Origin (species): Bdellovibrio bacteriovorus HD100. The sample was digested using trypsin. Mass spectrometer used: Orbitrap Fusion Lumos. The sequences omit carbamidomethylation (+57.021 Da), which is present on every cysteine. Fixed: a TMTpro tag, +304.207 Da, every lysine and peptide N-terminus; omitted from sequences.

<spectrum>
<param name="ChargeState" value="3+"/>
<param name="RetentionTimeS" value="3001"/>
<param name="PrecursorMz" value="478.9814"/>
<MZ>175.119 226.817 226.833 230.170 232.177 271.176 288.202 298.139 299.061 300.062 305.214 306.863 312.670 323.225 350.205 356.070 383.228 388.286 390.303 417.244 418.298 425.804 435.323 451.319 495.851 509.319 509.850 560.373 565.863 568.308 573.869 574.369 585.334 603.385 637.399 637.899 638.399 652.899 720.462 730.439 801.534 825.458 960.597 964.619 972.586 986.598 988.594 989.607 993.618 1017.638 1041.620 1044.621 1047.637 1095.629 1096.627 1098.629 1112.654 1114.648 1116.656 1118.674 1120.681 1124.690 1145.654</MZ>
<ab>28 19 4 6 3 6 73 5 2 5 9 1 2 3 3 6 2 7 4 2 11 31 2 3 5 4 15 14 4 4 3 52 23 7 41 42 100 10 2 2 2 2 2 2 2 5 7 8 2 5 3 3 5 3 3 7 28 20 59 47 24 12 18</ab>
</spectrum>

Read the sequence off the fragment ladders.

Precursor: m/z 478.9814; charge: 3+; neutral mass: 1433.922 Da.

y ladder from the C-terminus, baseline water + proton = 19.018:
y1 175.119: +156.101 = R
y2 288.202: +113.083 = L/I
y3 417.244: +129.042 = E
y5 585.334: +168.090 = possibly A + P
y6 1017.638: +432.304 = K(+304.21)
Delta (MH+ - last y): 417.29 = L/I with the terminal +304.21

Putting the steps together: LK[gap 168.090]ELR. This is not a full sequence. Read L as L or I.

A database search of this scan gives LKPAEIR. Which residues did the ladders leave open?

The gap of 168.090 is PA, calculated 168.090.
Its calculated mass is 1433.922 Da, and the precursor gives 1433.922.

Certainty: 95%
Peak annotations:
  175.119 y1
  288.202 y2
  417.244 y3
  585.334 y5
  1017.638 y6
  509.319 y6²⁺
  418.298 b1
  425.804 b2²⁺
  509.850 b4²⁺
  574.369 b5²⁺
  271.176 y2-NH3
  568.308 y5-NH3
  390.303 a1
  298.139 internal-PAE
  730.439 internal-KPAE
  305.214 cleaved tag